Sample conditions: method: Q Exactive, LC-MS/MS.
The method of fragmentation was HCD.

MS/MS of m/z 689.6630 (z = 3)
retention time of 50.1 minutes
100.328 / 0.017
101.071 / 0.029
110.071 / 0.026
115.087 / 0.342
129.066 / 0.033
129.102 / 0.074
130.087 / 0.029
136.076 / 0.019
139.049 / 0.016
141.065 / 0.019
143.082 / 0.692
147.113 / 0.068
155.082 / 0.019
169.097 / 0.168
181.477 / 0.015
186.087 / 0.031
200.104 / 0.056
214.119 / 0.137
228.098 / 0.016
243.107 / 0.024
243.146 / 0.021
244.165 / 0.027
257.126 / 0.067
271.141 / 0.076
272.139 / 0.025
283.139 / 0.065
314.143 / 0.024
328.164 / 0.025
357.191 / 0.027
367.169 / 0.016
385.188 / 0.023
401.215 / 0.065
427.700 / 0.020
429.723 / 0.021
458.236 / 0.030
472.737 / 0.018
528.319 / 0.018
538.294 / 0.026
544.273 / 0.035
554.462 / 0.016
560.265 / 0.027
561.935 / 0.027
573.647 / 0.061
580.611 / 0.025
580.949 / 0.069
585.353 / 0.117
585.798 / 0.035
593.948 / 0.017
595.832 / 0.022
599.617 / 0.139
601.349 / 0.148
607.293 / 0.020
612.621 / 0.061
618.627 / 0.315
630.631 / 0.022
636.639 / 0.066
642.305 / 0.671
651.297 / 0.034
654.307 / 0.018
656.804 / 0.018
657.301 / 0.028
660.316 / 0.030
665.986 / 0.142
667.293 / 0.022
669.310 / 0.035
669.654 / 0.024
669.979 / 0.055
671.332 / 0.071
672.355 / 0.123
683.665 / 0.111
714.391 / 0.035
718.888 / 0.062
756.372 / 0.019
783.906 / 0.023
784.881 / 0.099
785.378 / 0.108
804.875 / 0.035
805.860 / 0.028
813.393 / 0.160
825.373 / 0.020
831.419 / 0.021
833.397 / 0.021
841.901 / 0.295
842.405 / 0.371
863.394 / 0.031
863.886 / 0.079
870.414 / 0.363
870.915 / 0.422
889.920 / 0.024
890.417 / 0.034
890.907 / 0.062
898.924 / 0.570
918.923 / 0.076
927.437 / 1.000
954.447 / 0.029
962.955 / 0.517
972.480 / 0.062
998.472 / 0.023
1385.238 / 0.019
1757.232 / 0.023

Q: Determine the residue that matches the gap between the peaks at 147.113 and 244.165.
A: The gap equals 97.052 and corresponds to proline (P), which has a residue mass of 97.053.

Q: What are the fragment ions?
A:
m/z 147.113: y_1 +K
m/z 244.165: y_2 +P
m/z 714.391: y_7
m/z 401.215: y_8^2+ +S
m/z 429.723: y_9^2+ +G
m/z 458.236: y_10^2+ +G
m/z 972.480: y_11 +G
m/z 756.372: y_15^2+
m/z 784.881: y_16^2+ +G
m/z 813.393: y_17^2+ +G
m/z 841.901: y_18^2+ +G
m/z 870.414: y_19^2+ +G
m/z 898.924: y_20^2+ +G
m/z 927.437: y_21^2+ +G
m/z 618.627: y_21^3+
m/z 962.955: y_22^2+ +A
m/z 642.305: y_22^3+
m/z 998.472: y_23^2+ +A
m/z 665.986: y_23^3+
m/z 143.082: b_2 +AA
m/z 214.119: b_3 +A
m/z 271.141: b_4 +G
m/z 328.164: b_5 +G
m/z 385.188: b_6 +G
m/z 129.102: y_1-H2O
m/z 130.087: y_1-NH3
m/z 804.875: y_17-NH3^2+
m/z 833.397: y_18-NH3^2+
m/z 889.920: y_20-H2O^2+
m/z 890.417: y_20-NH3^2+
m/z 918.923: y_21-NH3^2+
m/z 954.447: y_22-NH3^2+
m/z 367.169: b_6-H2O
m/z 115.087: a_2
m/z 243.146: a_4
m/z 683.665: prec-H2O^3+
m/z 101.071: internal-AG-CO
m/z 129.066: internal-AG
m/z 169.097: internal-AP
m/z 186.087: internal-AGG
m/z 200.104: internal-AAG
m/z 243.107: internal-AGGG
m/z 257.126: internal-AAGG
m/z 136.076: imm. Y
m/z 785.378: y_16^2+ isotope
m/z 842.405: y_18^2+ isotope
m/z 870.915: y_19^2+ isotope

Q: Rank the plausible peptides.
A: AAAGGGGGGGRYYGGGSEGGRAPK
P(correct): 99%